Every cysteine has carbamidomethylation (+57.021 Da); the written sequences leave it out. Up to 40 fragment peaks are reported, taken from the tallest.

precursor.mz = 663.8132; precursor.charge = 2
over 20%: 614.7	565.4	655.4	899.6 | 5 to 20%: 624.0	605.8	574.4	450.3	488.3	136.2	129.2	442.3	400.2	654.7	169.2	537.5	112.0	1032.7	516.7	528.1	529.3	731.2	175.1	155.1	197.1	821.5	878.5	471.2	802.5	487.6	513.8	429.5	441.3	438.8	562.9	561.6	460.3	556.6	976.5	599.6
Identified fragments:
- 175.1: y1
- 400.2: y3
- 471.2: y4
- 655.4: y6
- 460.3: y8++
- 976.5: y9
- 537.5: y10++
- 197.1: b2
- 821.5: y8-H3PO4
- 878.5: y9-H3PO4
- 1032.7: y11-H3PO4
- 516.7: y11-H3PO4++
- 565.4: y12-H3PO4++
- 574.4: b7-H3PO4
- 169.2: a2
- 614.7: prec-H3PO4++
- 654.7: prec-H2O++
Proposed peptide: VPGPGPS[Phospho]PSAPQR
Match confidence: 98%
Mass error: -0.8 ppm | From protein: Dapper homolog 3 (DACT3, Q96B18) | Taxon: Homo sapiens

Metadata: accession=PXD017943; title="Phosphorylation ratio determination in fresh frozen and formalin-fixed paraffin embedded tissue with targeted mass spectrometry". Derived from Homo sapiens. Experimental condition: material: fresh frozen brain tissue; clinical group: glioblastoma multiforme. The mass spectrometer was Orbitrap Fusion Lumos. Expect fragment mass errors of up to 0.5 m/z.